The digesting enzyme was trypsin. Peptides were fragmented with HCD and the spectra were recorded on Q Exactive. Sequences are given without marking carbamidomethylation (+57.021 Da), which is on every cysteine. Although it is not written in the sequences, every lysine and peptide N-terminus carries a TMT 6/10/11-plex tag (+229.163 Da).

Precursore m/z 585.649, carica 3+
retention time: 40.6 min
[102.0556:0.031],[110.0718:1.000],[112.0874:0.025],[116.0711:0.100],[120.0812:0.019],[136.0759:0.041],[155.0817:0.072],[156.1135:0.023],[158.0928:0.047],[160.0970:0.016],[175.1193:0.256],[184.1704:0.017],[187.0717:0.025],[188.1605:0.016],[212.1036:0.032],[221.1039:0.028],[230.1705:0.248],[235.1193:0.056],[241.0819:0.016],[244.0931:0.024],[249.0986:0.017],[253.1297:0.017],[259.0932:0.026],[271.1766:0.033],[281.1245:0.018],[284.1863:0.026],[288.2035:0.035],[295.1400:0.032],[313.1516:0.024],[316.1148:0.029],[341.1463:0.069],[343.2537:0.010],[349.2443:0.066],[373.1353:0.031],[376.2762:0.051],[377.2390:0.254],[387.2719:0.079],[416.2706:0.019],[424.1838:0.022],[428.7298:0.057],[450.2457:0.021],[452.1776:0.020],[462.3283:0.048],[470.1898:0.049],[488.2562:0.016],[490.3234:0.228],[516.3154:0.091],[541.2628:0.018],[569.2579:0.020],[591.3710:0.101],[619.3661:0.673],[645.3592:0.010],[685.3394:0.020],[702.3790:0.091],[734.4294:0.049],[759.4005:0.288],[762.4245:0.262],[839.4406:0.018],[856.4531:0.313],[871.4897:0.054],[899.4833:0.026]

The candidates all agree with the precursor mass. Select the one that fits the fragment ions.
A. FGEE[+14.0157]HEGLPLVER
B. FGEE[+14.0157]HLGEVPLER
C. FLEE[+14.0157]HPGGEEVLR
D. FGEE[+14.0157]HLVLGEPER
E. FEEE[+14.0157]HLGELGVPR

Candidate C. b and y ion matches: 3 for A, 2 for B, 15 for C, 2 for D and 3 for E.

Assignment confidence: 90%
Fragment assignments: 110.0718 -> H immonium | 619.3661 -> b3 | 856.4531 -> y8 | 759.4005 -> y7 | 762.4245 -> b4 | 175.1193 -> y1 | 377.2390 -> b1 | 230.1705 -> cleaved tag | 490.3234 -> b2 | 591.3710 -> a3 | 516.3154 -> y4 | 702.3790 -> y6 | 387.2719 -> y3 | 155.0817 -> PG internal | 341.1463 -> PGGE internal | 349.2443 -> a1 | 428.7298 -> y8^2 | 235.1193 -> HP internal | 871.4897 -> a5 | 734.4294 -> a4 | 470.1898 -> PGGEE internal | 462.3283 -> a2 | 158.0928 -> y1-NH3 | 288.2035 -> y2 | 271.1766 -> y2-NH3 | 212.1036 -> PGG internal | 102.0556 -> E immonium | 373.1353 -> GGEE internal | 316.1148 -> GEE internal | 899.4833 -> b5 | 259.0932 -> EE internal | 112.0874 -> R-NH3 immonium | 187.0717 -> GE internal | 244.0931 -> GGE internal | 450.2457 -> b5^2 | 569.2579 -> PGGEEV internal | 120.0812 -> F immonium | 281.1245 -> E[+14.0157]H internal | 253.1297 -> E[+14.0157]H-CO internal | 488.2562 -> y9-H2O^2 | 241.0819 -> EE-H2O internal | 645.3592 -> y5